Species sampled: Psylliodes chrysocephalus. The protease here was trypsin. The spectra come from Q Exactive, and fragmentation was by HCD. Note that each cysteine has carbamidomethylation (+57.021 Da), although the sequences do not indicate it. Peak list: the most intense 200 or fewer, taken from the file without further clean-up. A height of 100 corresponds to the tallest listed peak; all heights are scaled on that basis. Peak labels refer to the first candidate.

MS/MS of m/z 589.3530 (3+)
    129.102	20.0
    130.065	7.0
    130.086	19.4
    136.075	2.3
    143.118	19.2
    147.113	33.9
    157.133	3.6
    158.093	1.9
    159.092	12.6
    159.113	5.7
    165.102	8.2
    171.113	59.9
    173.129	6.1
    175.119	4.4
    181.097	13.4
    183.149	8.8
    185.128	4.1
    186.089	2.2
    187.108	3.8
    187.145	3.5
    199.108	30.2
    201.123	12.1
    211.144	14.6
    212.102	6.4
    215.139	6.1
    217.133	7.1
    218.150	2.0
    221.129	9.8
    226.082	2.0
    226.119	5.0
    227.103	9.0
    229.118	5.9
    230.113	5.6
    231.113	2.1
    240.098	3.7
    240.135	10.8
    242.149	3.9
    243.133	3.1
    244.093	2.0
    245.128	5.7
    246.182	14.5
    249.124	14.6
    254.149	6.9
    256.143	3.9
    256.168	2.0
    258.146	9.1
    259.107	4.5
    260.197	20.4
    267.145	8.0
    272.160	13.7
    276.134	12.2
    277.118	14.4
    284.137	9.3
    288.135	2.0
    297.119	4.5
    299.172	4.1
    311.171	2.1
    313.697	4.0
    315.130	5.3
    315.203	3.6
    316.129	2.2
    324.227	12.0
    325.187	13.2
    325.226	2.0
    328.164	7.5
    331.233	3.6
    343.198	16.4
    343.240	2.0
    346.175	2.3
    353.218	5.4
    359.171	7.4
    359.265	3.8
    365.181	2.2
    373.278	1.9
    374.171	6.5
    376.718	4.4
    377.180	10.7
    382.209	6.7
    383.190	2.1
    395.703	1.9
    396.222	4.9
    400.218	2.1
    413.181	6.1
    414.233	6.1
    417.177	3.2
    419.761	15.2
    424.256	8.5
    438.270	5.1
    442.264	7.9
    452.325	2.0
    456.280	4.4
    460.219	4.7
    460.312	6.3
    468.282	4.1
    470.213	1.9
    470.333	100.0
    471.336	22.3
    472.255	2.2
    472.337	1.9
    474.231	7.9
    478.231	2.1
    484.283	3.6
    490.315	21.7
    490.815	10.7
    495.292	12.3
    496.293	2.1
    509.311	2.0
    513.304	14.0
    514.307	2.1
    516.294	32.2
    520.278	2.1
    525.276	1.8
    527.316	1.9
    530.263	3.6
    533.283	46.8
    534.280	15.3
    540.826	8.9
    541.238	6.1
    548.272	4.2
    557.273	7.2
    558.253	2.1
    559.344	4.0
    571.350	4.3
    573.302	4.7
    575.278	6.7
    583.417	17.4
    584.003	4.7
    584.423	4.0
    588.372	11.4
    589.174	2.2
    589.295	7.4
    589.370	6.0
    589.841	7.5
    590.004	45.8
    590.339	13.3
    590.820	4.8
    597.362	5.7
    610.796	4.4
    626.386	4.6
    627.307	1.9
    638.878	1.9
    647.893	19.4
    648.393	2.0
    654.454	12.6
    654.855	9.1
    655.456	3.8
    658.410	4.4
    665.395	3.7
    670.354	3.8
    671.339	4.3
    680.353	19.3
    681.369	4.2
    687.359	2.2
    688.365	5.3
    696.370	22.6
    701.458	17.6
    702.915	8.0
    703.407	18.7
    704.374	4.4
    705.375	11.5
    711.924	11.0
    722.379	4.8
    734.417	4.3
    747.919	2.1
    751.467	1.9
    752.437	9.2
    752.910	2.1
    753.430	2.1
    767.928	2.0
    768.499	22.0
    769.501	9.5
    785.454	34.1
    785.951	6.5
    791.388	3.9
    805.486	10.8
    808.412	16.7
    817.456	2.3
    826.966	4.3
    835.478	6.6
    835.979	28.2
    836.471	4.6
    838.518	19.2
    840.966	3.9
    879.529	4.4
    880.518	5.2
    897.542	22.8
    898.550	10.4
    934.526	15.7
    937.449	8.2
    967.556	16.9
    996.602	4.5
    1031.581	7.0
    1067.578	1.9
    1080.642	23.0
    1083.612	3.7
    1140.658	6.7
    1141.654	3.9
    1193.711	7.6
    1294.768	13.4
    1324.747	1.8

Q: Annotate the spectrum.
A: y1 = 147.113, y2 = 260.197, y3 = 373.278, y3^2 = 187.145, y4 = 470.333, y5 = 583.417, y6 = 654.454, y7 = 768.499, y8 = 897.542, y9 = 996.602, y11 = 1140.658, b2 = 171.113, b3 = 258.146, b5 = 442.264, b6 = 513.304, b7 = 626.386, y1-H2O = 129.102, y1-NH3 = 130.086, y4-H2O = 452.325, y7-NH3 = 751.467, y8-H2O = 879.529, y8-NH3 = 880.518, b3-H2O = 240.135, b4-H2O = 353.218, b5-H2O = 424.256, b6-H2O = 495.292, b8-H2O = 665.395, b9-H2O = 752.437, a2 = 143.118, int ALG = 242.149, int ASL-H2O = 254.149, int ASL = 272.160, int ENA-H2O = 297.119, int NAI = 299.172, int ENA = 315.130, int IPI = 324.227, int ASLA = 343.198, int NAIP = 396.222, y4 isotope = 471.336, y4 2nd isotope = 472.337, b6-H2O isotope = 496.293, b6 isotope = 514.307, y5 isotope = 584.423, y6 isotope = 655.456, y7 isotope = 769.501, y8 isotope = 898.550, y11 isotope = 1141.654

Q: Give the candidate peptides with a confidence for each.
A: VASLAALGSVENAIPILK 0.99

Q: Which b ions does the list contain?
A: b2, b3, b5, b6 and b7.

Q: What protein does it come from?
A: Pentatricopeptide repeat-containing protein (PSYICH_LOCUS3143, A0A9P0CMI8), residues 491 to 508.

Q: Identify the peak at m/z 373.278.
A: The identity of the m/z 373.278 peak is y3: the last 3 residues (ILK), charge 1+.